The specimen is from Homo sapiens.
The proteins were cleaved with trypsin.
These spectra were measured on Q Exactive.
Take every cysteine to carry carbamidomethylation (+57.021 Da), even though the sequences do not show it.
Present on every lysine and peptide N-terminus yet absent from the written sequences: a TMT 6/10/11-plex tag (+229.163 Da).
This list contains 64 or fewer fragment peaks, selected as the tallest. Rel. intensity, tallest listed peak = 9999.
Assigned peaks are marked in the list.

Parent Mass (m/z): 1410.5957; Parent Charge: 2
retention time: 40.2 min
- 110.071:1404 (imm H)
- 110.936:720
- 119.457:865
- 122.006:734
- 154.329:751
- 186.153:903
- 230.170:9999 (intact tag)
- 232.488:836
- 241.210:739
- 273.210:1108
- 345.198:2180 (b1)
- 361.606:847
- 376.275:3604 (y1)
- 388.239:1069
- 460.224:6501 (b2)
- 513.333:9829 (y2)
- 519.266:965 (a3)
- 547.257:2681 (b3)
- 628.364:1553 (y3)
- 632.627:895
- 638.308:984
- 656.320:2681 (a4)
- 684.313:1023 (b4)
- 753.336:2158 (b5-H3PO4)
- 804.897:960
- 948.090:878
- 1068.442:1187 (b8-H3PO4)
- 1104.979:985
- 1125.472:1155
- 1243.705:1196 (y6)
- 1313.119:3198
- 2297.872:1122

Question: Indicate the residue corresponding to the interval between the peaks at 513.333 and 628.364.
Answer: It works out to 115.031, which fits aspartate (D) (residue mass 115.027).

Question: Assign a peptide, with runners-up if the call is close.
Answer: DDSHS[+79.9663]AEDS[+79.9663]EDEKEDHK
Est. probability: 99%

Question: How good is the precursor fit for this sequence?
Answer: Computed m/z 1410.5963, giving -0.4 ppm error.

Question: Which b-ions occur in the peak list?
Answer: b1, b2, b3 and b4.

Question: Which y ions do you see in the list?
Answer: y1, y2, y3 and y6.